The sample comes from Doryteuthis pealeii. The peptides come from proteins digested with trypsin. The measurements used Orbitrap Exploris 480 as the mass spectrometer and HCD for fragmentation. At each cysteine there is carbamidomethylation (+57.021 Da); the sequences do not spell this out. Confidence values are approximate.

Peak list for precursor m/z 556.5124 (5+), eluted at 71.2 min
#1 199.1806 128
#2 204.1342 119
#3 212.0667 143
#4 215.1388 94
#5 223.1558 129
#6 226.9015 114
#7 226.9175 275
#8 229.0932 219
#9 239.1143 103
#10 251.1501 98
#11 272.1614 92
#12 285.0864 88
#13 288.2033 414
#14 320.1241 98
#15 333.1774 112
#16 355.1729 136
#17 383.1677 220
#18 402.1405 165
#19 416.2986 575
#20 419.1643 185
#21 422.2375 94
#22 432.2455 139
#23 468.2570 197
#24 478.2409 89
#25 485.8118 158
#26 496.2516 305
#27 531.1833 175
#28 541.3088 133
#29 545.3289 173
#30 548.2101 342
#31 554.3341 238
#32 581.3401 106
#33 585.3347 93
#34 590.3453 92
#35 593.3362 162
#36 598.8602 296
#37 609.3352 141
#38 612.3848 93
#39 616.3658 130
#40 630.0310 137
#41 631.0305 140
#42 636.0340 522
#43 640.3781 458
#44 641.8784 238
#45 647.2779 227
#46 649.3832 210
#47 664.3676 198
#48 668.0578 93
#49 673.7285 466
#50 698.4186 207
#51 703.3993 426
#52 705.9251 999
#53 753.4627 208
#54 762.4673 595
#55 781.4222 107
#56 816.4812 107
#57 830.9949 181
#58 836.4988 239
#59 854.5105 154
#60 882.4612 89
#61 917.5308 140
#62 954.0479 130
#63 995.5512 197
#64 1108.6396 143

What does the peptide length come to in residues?
Length: 24 residues.

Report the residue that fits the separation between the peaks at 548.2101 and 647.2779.
The interval measures 99.0678 and matches valine (V), residue mass 99.0684.

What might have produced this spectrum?
- NNW[Trp->Kynurenin]EVILGSTHILTPEGLLRDLRK (prob. 90%)

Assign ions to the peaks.
y12++ = 705.9251, y13++ = 762.4673, y3 = 416.2986, y17+++ = 636.0340, y18+++ = 673.7285, y11-H2O++ = 640.3781, b4 = 548.2101, y10++ = 598.8602, y14+++ = 554.3341, b5 = 647.2779, internal GSTH = 383.1677, b2 = 229.0932, y11++ = 649.3832, y13-H2O++ = 753.4627, b3 = 419.1643, y14++ = 830.9949, b4-NH3 = 531.1833, b3-NH3 = 402.1405, y8++ = 485.8118, b2-NH3 = 212.0667, internal HI-CO = 223.1558, internal TH = 239.1143, internal W[Trp->Kynurenin]E = 320.1241, internal HI = 251.1501, internal LT = 215.1388, y10-NH3++ = 590.3453

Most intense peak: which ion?
Ion y12++ is the peak at m/z 705.9251: the last 12 residues (LTPEGLLRDLRK), charge 2+.